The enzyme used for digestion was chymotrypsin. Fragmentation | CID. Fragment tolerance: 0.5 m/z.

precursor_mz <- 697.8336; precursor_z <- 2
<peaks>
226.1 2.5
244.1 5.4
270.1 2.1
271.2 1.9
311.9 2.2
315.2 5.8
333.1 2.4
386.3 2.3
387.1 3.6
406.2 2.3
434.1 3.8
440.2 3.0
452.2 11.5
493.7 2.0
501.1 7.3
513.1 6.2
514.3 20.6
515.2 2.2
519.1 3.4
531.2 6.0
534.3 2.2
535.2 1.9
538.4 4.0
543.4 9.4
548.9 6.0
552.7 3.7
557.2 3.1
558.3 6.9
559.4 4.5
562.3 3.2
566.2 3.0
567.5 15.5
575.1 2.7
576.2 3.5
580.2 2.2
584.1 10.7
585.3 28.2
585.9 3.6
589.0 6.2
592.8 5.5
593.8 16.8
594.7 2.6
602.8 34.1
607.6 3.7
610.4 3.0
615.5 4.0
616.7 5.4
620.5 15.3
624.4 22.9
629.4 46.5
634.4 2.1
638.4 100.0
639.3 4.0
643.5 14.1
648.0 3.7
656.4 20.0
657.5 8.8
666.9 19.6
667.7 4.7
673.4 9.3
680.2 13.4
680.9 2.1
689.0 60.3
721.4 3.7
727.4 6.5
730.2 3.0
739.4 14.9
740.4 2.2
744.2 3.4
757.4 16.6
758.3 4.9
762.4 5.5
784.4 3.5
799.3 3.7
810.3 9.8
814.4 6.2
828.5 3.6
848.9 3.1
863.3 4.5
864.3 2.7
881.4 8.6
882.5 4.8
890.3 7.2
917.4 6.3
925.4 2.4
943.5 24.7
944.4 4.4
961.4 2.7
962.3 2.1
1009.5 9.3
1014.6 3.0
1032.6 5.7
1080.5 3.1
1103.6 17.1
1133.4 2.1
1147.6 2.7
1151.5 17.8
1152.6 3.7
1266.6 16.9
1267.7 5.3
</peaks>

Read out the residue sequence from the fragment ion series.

For the precursor at m/z 697.8336 in charge state 2+, the neutral mass is 1393.653 Da.

y series, read from the C-terminus, starting from water plus a proton (19.018):
y 452.2: +433.2 = a gap, left open
y 810.3: +358.1 = a gap, left open
y 881.4: +71.1 = A
y 1009.5: +128.1 = K/Q
y 1080.5: +71.0 = A
y 1151.5: +71.0 = A
y 1266.6: +115.1 = D
Between the last y ion and the whole peptide (MH+): 128.1 = K/Q

b series, read from the N-terminus, beginning at a proton (1.007):
b2 244.1: +243.1 = maybe D + K/Q, or E + N, or G + W, or R + S; order not shown
b3 315.2: +71.1 = A
b4 386.3: +71.1 = A
b5 514.3: +128.0 = K/Q
b6 585.3: +71.0 = A
b7 656.4: +71.1 = A
b8 757.4: +101.0 = T
b9 814.4: +57.0 = G
b10 943.5: +129.1 = E
b11 1103.6: +160.1 = C(+57.02)
From the last b ion to the whole peptide (MH+ - H2O): 273.0 = maybe C(+57.02) + L/I, or S + W; order not shown

Partial sequence: (K/Q)DAA(K/Q)AATGEC(+57.02)[gap 273.0].

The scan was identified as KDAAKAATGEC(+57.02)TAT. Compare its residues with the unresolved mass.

TAT accounts for the 273.0 gap (calc. 273.132).
Peptide mass: 1393.651 Da (calculated).

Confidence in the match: 0.99
Peak identities:
ion	m/z
b2-18	226.1
b2	244.1
b3	315.2
b4	386.3
y4	452.2
b5	514.3
b5 iso1	515.2
y12-18^2 or b6-18	567.5
b6	585.3
b12^2	602.8
b13-18^2	629.4
b7	656.4
b7 iso1	657.5
precursor-18^2	689.0
y7-18	721.4
b8-18	739.4
b8	757.4
b8 iso1	758.3
y8	810.3
b9	814.4
y9-18	863.3
y9-18 iso1	864.3
y9	881.4
y9 iso1	882.5
b10	943.5
b10 iso1	944.4
y10	1009.5
y11	1080.5
b11	1103.6
y12-18	1133.4
y12	1151.5
y12 iso1	1152.6
y13	1266.6
y13 iso1	1267.7